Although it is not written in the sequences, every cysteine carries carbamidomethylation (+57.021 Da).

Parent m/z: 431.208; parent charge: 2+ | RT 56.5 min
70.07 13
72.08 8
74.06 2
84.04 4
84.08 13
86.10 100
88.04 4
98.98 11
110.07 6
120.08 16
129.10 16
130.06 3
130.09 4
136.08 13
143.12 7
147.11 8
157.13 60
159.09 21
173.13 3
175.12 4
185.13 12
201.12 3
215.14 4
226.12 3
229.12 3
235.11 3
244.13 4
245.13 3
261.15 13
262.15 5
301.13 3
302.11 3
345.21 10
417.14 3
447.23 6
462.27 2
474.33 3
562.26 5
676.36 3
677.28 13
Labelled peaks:
147.11,y1+ +K
261.15,y2+ +N
447.23,y3+ +W
562.26,y4+ +D
677.28,y5+ +D
185.13,b2+ +AL
129.10,y1-H2O+
130.09,y1-NH3+
244.13,y2-NH3+
157.13,a2+
201.12,internal-LD-CO
229.12,internal-LD
301.13,internal-WN
302.11,internal-DW
417.14,internal-DDW
84.08,Imm-K-NH3
86.10,Imm-L/I
88.04,Imm-D
159.09,Imm-W
Top hit: ALDDWNK
ID confidence: near certain
Lower-ranked matches: none
PTMs: none | Elemental formula: C38H56N10O13 | Calculated monoisotopic mass: 860.4028 Da | Share of listed intensity explained: 70% | Backbone bonds with an ion: 5 of 6 | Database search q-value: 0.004 | Protein match: Tetraspanin (MEDL_50794, A0A8S3TXL2) | Measured neutral mass: 860.401 Da | Order not fixed by the main ion series: A1-L2

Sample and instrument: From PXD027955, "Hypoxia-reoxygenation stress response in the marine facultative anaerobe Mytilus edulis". This one is from Mytilus edulis. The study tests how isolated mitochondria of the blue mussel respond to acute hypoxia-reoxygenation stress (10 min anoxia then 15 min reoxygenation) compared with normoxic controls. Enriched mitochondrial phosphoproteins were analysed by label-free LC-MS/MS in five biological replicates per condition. The digesting enzyme was trypsin. MS used: Q Exactive.